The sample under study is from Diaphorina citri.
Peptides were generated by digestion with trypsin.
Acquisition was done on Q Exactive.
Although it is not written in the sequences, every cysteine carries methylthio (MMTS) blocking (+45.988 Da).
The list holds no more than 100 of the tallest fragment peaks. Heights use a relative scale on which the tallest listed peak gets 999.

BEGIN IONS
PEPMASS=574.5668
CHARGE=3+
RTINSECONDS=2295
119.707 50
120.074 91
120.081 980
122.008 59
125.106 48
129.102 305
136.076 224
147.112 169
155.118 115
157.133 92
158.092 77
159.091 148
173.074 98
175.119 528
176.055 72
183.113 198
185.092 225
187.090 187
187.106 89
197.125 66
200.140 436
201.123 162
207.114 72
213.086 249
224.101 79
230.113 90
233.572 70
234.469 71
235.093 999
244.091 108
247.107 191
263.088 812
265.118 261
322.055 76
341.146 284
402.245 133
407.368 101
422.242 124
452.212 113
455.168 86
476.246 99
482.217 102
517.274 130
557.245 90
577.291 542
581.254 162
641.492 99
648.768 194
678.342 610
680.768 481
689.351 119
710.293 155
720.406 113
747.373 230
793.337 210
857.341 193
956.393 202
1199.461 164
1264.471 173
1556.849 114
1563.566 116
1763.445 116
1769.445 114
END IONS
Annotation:
235.093  a2
263.088  b2
175.119  y1
680.768  y10++
341.146  int PDQ
136.076  Imm-Y
793.337  y6-CH4SO
956.393  y7-CH4SO
648.768  y10-CH4SO++
857.341  y6
581.254  y4
710.293  y5
452.212  y3
158.092  y1-NH3
Top candidate: ICVPDQYM[Oxidation]EECKR 0.99
Theoretical neutral mass: 1720.6751 Da
Mass error: +2.0 ppm
Backbone bonds with an ion: 7 of 12
Protein match: Transferrin (LOC103507786, A0A3Q0IQ04)
Position in protein: 34-46
Taxon: Diaphorina citri
Precursor neutral mass: 1720.679 Da